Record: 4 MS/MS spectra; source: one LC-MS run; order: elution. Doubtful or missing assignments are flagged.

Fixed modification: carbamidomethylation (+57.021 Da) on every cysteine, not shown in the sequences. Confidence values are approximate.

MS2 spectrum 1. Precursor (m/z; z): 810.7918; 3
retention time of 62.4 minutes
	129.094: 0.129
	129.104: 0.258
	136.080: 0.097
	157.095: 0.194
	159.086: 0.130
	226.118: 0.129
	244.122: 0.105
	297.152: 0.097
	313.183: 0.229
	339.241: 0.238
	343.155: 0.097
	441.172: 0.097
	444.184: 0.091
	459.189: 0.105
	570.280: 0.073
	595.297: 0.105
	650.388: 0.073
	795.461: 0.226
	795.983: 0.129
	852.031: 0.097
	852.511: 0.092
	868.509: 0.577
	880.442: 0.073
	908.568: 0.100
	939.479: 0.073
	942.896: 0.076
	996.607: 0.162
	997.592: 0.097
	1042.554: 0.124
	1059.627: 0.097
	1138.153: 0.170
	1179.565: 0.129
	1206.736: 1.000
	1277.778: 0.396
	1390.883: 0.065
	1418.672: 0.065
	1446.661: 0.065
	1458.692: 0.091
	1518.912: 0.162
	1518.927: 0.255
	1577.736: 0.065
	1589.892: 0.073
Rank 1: GVSAGDQLIAGALAPIKPGNALQLR 90%
Marked peaks:
  129.104 a2
  157.095 b2
  226.118 b3-H2O
  297.152 b4-H2O
  339.241 internal PIK
  852.031 y17++
  868.509 y8
  908.568 y18++
  996.607 y9
  1206.736 y11
  1277.778 y12
  1390.883 y13
  1518.912 y15

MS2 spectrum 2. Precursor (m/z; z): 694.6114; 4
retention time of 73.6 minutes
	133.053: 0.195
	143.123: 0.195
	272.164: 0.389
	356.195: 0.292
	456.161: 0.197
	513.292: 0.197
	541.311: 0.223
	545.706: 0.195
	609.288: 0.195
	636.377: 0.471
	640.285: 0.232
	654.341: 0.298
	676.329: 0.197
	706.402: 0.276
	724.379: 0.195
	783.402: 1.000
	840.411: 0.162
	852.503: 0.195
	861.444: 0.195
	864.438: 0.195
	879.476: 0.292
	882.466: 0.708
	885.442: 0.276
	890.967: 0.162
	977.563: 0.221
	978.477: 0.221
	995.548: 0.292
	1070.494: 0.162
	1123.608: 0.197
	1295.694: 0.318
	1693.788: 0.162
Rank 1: LGTPATINQVLDQETAQLVAEELGHK 60%
Marked peaks:
  272.164 b3
  356.195 internal INQ
  636.377 b7-H2O
  783.402 y7
  882.466 y8
  890.967 y16++
  995.548 b10
  1123.608 y10
  1295.694 y12

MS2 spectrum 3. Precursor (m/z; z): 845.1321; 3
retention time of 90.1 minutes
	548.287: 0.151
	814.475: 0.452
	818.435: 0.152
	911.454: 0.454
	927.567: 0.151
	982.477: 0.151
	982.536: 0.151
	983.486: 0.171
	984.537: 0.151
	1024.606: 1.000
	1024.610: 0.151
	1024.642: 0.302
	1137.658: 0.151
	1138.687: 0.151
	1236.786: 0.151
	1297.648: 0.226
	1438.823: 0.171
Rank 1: LYHADTPLALSDVLPILENLGLR 90%
Marked peaks:
  548.287 b10++
  814.475 y7
  911.454 b8
  927.567 y8
  1024.610 y9
  1236.786 y11
  1297.648 b12
  1438.823 y13

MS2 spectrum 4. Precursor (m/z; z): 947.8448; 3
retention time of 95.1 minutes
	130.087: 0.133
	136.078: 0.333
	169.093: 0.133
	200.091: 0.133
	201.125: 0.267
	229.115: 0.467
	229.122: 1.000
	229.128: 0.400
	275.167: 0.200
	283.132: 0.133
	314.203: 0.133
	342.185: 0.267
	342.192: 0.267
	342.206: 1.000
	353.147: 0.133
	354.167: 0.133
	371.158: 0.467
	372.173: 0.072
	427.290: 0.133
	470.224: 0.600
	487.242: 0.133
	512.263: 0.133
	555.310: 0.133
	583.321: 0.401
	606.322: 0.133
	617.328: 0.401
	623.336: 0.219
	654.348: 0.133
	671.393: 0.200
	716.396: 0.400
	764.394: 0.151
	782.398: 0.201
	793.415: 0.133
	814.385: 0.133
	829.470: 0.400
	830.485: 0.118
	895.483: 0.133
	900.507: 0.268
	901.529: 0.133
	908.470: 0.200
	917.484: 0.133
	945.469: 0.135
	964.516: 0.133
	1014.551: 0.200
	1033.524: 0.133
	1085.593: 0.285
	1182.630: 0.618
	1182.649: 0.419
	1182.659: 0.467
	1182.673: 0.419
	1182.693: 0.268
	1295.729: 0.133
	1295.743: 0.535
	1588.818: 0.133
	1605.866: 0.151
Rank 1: DLLLPGTDVIAQYFLPANALVGVADGAK 90%
Marked peaks:
  130.087 y1-NH3
  136.078 immonium Y
  201.125 a2
  229.115 b2
  275.167 y3
  314.203 a3
  342.206 b3
  371.158 internal PGTD
  470.224 internal PGTDV
  583.321 y13-NH3++
  617.328 y7
  716.396 y8
  829.470 y9
  900.507 y10
  1014.551 y11
  1085.593 y12
  1182.649 y13
  1295.729 y14
  1588.818 y16-NH3
  1605.866 y16

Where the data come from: Enzyme used for proteolysis: trypsin. Instrument: Orbitrap Fusion.